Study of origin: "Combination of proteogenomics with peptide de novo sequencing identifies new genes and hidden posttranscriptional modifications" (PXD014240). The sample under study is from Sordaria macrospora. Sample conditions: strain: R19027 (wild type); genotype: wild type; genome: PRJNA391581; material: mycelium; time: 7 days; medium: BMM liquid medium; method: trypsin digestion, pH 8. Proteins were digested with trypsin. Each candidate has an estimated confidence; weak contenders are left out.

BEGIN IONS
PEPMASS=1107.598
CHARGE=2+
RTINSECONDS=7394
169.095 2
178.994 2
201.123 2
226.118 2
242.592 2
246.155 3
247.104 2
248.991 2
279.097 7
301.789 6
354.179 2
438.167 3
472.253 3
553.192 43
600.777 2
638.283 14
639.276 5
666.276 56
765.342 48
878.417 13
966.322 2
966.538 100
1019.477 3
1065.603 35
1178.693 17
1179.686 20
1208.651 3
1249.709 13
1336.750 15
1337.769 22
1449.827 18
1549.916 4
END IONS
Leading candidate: [-17.0265]-QYYDIVLSAIVPVLNAPEAR
ID confidence: confident
Mods: cyclisation to pyroglutamate on the N-terminus
Elemental formula: C103H160N24O30
Calculated mass: 2213.1732 Da
Explained intensity: 89%
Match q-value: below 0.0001
From protein: Importin N-terminal domain-containing protein (SMACR_03526, A0A8S9A677)
Position in protein: 450-469
Order not shown by the fragments: Q1-Y3, P12-A16, P17-E18, A19-R20
Explained peaks:
169.095 int. AP
201.123 int. LS
246.155 y(2)
247.104 a(2)
279.097 int. YD
438.167 b(3)
472.253 y(4)
553.192 b(4)
638.283 a(5)
666.276 b(5)
765.342 b(6)
878.417 b(7)
966.538 y(9)
1019.477 b(9)-NH3
1065.603 y(10)
1178.693 y(11)
1179.686 y(11) isotope
1249.709 y(12)
1336.750 y(13)
1449.827 y(14)